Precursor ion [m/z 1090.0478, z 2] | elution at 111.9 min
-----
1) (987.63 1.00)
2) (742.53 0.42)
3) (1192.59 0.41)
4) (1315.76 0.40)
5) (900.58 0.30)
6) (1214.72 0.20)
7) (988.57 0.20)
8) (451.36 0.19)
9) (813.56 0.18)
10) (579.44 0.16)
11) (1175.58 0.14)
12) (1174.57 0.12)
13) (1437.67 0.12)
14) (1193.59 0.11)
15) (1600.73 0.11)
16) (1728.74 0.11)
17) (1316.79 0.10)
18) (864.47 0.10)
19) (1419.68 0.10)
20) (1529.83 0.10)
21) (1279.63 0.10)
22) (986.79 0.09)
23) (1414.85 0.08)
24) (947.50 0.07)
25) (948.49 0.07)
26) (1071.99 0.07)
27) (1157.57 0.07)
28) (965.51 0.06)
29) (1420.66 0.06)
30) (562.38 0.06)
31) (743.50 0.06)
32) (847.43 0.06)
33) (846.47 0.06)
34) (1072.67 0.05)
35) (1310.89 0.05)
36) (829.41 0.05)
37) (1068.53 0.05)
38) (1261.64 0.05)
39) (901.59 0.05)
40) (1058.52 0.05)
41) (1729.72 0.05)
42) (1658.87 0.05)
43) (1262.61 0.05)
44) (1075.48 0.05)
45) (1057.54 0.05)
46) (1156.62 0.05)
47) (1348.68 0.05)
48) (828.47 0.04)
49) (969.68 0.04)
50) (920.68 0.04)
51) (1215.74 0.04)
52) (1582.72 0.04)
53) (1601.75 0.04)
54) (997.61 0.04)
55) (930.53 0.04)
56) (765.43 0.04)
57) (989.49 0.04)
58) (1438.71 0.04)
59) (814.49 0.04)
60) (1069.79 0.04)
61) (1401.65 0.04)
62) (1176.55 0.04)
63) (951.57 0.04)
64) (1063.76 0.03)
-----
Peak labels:
y1	451.36
y2-NH3	562.38
y2	579.44
y3	742.53
y3 13C	743.50
y4	813.56
y4 13C	814.49
b8-H2O	846.47
b8-NH3	847.43
b8	864.47
y5	900.58
y5 13C	901.59
b9-H2O	947.50
b9	965.51
y6	987.63
y6 13C	988.57
y15++	997.61
b10-H2O	1075.48
b11-H2O	1174.57
b11-NH3	1175.58
b11-NH3 13C	1176.55
b11	1192.59
b11 13C	1193.59
y8	1214.72
y8 13C	1215.74
b12-H2O	1261.64
b12	1279.63
y9	1315.76
y9 13C	1316.79
b13-H2O	1348.68
y10	1414.85
b14-H2O	1419.68
b14	1437.67
b14 13C	1438.71
y11	1529.83
b15-H2O	1582.72
b15	1600.73
b15 13C	1601.75
y12	1658.87
b16	1728.74
b16 13C	1729.72
Call: NASTFEDVTQVSSAYQK(+304.21) (prob. 99%)
Elemental formula: C88[13C]7H148N22[15N]2O34
From protein: Src substrate cortactin (CTTN, Q14247)
Protein positions: 320-336
Species: Homo sapiens
Measured neutral mass: 2178.081 Da

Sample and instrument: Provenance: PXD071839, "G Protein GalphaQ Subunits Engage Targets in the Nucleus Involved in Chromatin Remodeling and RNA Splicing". The sample under study is from Homo sapiens. Sample conditions: strain: HEK293A; material: cells; extract: streptavidin pulldown of biotinylated proteins; multiplexed conditions: Galphaq(Q209L)-TurboID, Galphaq(wild type)-TurboID, TurboID-CaaX control. Cleavage enzyme: trypsin. Peptides were fragmented with CID and the spectra were recorded on Orbitrap Fusion. Expect fragment mass errors of up to 0.5 m/z.